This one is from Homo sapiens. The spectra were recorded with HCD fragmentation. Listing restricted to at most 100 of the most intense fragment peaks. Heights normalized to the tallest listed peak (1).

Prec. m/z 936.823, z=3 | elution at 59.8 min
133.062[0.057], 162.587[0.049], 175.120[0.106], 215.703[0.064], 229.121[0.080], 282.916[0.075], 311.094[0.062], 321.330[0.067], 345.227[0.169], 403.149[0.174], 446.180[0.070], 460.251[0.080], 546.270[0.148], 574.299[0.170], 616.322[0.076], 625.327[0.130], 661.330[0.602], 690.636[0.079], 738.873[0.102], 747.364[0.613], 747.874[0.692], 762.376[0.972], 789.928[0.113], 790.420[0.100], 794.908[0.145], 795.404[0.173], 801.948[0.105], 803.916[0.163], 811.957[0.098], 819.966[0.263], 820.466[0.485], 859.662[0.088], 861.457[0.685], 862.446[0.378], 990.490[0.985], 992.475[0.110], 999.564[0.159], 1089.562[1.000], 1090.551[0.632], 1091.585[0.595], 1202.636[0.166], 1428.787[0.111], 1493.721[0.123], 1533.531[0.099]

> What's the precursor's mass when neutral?
Using (m/z − 1.00728) × 3, the mass is 2807.447 Da.

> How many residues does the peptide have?
Peptide length = 26 residues.

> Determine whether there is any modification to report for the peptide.
No modification to report.

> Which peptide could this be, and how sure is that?
SGDQLVQHILGTEDLIVEVTSNDAVR
Est. probability: 99%

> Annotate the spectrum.
1089.562 is y(10); 990.490 is y(9); 762.376 is y(7); 861.457 is y(8); 747.364 is b(14) 2+; 661.330 is y(6); 1091.585 is b(10); 403.149 is internal GTED; 795.404 is b(15)-NH3 2+; 574.299 is y(5); 345.227 is y(3); 1202.636 is y(11); 803.916 is b(15) 2+; 794.908 is b(15)-H2O 2+; 625.327 is b(12) 2+; 1493.721 is b(14); 175.120 is y(1); 229.121 is internal DL; 460.251 is y(4); 616.322 is b(12)-H2O 2+

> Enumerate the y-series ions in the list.
y1, y3, y4, y5, y6, y7, y8, y9, y10 and y11.